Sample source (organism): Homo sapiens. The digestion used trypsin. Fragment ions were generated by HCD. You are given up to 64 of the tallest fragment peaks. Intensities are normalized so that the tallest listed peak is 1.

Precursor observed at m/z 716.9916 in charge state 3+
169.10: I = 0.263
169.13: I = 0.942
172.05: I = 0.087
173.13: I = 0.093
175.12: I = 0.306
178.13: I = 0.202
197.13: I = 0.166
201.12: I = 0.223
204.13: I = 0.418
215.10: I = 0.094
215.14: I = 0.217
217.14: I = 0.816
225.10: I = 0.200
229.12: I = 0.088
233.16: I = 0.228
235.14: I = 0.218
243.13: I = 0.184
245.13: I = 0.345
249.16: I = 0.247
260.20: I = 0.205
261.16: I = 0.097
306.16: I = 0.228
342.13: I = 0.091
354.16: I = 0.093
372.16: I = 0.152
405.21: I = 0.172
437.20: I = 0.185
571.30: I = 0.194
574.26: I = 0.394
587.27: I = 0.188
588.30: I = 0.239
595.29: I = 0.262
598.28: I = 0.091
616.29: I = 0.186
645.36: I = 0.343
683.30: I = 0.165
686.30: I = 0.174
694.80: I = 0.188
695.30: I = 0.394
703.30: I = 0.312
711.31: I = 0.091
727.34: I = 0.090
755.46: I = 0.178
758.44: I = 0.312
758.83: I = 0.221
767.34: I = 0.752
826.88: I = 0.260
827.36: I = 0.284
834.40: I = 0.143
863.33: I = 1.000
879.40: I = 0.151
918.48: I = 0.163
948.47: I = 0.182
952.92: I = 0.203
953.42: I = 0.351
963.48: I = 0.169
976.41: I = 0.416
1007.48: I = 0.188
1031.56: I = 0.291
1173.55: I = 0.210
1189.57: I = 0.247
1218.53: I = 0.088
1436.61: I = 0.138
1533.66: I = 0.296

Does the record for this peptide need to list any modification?
Yes, the peptide carries carbamidomethylation on C12.

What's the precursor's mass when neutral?
2147.953 Da = 3 × (m/z − 1.00728).

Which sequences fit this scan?
LMFSHPAFNQLC[Carbamidomethyl]EHMMR
Certainty: very high

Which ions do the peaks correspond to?
  169.10 internal PA
  175.12 y1
  217.14 a2
  225.10 internal SH
  245.13 b2
  306.16 y2
  354.16 internal FSH-H2O
  372.16 internal FSH
  437.20 y3
  574.26 y4
  587.27 b10^2+
  588.30 a5
  598.28 b5-H2O
  616.29 b5
  683.30 y10^2+
  703.30 y5
  711.31 p-NH3^3+
  758.83 y12-NH3^2+
  767.34 y12^2+
  826.88 y13-H2O^2+
  827.36 y13-NH3^2+
  863.33 y6
  879.40 y14^2+
  952.92 y15^2+
  953.42 y15^2+ isotope
  976.41 y7
  1173.55 b10
  1218.53 y9
  1436.61 y11
  1533.66 y12

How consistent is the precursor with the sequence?
Calculated m/z 716.9915 implies an error of +0.2 ppm.